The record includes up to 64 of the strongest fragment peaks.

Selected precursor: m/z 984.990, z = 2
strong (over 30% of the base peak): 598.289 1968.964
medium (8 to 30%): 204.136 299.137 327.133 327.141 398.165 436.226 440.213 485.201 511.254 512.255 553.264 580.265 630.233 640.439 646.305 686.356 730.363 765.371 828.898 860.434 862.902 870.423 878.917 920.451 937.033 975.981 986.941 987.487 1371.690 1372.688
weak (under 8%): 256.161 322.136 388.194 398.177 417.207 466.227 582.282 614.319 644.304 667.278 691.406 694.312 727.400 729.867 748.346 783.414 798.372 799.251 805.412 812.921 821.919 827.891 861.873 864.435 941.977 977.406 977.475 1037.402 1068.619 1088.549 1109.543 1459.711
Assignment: YYIASPSVLDITAEDPSK [fairly high]
Share of listed intensity explained: 41% | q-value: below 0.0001 | Protein: Histone acetyltransferase type B catalytic subunit (HAT1, A0A3S5ZPM2) | Location: 292-309 | Species: Bos taurus
Assigned peaks:
a2 299.137
b2 327.133
b3 440.213
b4 511.254
b5 598.289
y6 646.305
y13 2+ 686.356
y14 2+ 729.867
y16-H2O 2+ 812.921
y16 2+ 821.919
y8 860.434
precursor-H2O 2+ 975.981
y10 1088.549
b10 1109.543
y13 1371.690
precursor 1968.964

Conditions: Organism(s): Bos taurus. The sample: material: pool of 4 embryos; time: 4-6 cell stage. Proteins were subjected to digestion with trypsin. Recorded on timsTOF.